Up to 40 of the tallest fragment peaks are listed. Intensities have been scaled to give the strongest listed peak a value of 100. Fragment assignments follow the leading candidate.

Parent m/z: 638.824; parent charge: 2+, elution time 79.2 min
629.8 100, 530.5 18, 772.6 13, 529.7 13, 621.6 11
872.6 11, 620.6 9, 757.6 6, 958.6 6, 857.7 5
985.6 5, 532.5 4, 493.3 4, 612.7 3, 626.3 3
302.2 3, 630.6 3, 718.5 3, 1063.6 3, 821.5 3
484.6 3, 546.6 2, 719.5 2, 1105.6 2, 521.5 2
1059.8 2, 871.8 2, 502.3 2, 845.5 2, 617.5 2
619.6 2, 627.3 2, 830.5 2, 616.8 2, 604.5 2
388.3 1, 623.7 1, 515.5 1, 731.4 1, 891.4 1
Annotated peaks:
mz,ion
629.8,precursor-H2O++
529.7,y4
872.6,y7
757.6,y6
958.6,b8-NH3
985.6,y8
493.3,y8++
626.3,y5-NH3
302.2,y2
484.6,y8-H2O++
1105.6,b9-NH3
Leading candidate: QYLDNNNLFK(+8)
Estimated confidence: near certain, 99%
PTMs: a heavy SILAC label on K10
Intensity explained: 59%
Cleavages seen: 5 of 9
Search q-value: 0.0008
Protein match: Molybdenum ABC transporter, periplasmic molybdate-binding protein (modA, A0A0H3K9Z9)
Protein positions: 159-168
Observed mass: 1275.633 Da

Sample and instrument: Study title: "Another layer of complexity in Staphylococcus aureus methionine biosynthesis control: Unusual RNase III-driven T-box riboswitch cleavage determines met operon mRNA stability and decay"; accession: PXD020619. The origin of the sample is Staphylococcus aureus subsp. aureus str. Newman. Glass-bead lysis, TCEP reduction, iodoacetamide alkylation, tryptic in-solution digest, C18 ZipTip desalting; nanoLC (20 cm C18, 180 min acetonitrile gradient) on Orbitrap Elite/Velos Pro, full scan at 60,000 resolution, top-20 CID MS/MS in ion trap. Proteolysis was carried out with trypsin. The experiment used CID for fragmentation. Fragment masses are of low resolution, good to about 0.5 m/z.